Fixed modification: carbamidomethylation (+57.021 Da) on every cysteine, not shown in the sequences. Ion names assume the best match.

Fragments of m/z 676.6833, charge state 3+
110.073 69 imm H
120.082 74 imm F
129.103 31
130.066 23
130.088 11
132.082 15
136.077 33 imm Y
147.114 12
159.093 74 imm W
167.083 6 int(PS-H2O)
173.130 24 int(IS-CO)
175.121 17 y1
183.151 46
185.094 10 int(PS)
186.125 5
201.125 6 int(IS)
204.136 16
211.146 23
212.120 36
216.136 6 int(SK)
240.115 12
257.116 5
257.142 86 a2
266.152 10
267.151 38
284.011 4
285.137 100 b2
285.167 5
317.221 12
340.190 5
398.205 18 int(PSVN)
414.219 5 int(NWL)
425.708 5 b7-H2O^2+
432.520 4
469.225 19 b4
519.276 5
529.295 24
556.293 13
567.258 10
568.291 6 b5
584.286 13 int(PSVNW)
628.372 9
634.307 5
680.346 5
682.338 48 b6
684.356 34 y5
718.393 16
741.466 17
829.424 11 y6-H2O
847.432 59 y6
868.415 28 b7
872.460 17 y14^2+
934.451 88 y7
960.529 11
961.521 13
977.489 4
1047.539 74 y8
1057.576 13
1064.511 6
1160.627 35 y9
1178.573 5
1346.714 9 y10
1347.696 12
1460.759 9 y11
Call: HFPSVNWLISYSKYMR (0.99)
Mods: none | Chemical formula: C96H138N24O23S | Calculated monoisotopic mass: 2027.0087 Da | Precursor error: +9.5 ppm | Share of listed intensity explained: 67% | Backbone bonds with an ion: 10 of 15 | Species: Homo sapiens

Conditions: Species of origin: Homo sapiens. Protein cleavage by trypsin. How were the ions fragmented? By HCD.